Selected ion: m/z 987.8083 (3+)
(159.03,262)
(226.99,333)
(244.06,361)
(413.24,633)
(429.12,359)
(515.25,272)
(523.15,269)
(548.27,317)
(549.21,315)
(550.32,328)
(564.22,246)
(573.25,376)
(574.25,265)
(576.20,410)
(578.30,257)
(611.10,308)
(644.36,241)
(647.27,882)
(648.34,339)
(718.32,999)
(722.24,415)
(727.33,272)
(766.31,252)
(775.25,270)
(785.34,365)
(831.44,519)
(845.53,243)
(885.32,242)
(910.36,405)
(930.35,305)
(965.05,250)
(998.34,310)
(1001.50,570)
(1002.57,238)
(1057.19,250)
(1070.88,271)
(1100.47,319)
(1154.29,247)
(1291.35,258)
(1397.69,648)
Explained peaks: 226.99: b2-NH3; 244.06: b2; 413.24: y3; 429.12: b4-NH3; 550.32: y4; 576.20: b5-NH3; 647.27: y5; 648.34: y5 iso1; 718.32: y6; 722.24: b6-H2O; 831.44: y7; 885.32: b7-H2O; 930.35: y8; 998.34: b8-H2O; 1001.50: y9; 1002.57: y9 iso1; 1057.19: b19-H2O++; 1100.47: y10; 1397.69: y13
Ranking:
* QDSDFFYLTGFNEPEAVAVIAPHHEK | probable
Mods: none; Precursor mass error: +1.7 ppm; Explained intensity: 59%; Protein: Xaa-Pro aminopeptidase (Tery_4599, Q10VZ9); Taxon: Trichodesmium erythraeum; Measured neutral mass: 2960.403 Da

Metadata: organism=Trichodesmium erythraeum IMS101. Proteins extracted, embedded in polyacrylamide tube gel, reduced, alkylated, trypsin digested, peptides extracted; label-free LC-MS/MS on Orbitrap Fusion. Experimental condition: strain: IMS101. Protease: trypsin. What were the spectra measured on? Orbitrap Fusion. Fragment masses are of low resolution, good to about 0.5 m/z.